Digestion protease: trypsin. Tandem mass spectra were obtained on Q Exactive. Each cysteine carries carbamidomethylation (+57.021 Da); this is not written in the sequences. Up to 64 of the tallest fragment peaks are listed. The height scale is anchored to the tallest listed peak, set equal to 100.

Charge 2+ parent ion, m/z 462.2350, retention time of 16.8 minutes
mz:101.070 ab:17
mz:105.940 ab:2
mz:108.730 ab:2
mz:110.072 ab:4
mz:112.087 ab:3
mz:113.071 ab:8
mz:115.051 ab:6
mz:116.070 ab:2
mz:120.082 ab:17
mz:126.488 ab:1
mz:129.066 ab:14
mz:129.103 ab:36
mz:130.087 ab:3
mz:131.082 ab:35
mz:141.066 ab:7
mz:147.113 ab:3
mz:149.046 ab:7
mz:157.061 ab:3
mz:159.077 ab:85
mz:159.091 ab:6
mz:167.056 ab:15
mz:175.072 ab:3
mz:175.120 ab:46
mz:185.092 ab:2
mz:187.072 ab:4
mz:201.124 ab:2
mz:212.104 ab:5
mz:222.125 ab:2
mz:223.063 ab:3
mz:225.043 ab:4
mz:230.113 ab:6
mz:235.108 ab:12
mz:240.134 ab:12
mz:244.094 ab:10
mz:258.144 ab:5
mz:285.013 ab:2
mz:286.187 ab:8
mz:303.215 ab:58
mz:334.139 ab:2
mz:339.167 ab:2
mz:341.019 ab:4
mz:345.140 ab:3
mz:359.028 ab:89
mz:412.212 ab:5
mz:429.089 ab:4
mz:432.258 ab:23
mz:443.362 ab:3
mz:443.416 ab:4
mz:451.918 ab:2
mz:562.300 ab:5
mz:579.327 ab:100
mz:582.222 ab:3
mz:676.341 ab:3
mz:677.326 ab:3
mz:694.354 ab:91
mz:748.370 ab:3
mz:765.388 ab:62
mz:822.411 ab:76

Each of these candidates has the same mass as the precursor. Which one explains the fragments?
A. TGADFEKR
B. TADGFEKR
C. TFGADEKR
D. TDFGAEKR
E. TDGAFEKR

Candidate A. Per candidate, the matched b and y ions number 10 for A, 6 for B, 4 for C, 4 for D and 6 for E.

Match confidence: very high
Fragment matches: int GA-CO 101.070 | Imm-R-NH3 112.087 | Imm-F 120.082 | int GA 129.066 | a(2) 131.082 | b(2)-H2O 141.066 | b(2) 159.077 | y(1) 175.120 | int AD 187.072 | b(3)-H2O 212.104 | b(3) 230.113 | int EK-H2O 240.134 | int GAD 244.094 | int EK 258.144 | y(2)-NH3 286.187 | y(2) 303.215 | int ADF 334.139 | y(5)-NH3^2 339.167 | b(4) 345.140 | y(3) 432.258 | y(4)-NH3 562.300 | y(4) 579.327 | y(5)-H2O 676.341 | y(5)-NH3 677.326 | y(5) 694.354 | y(6)-NH3 748.370 | y(6) 765.388 | y(7) 822.411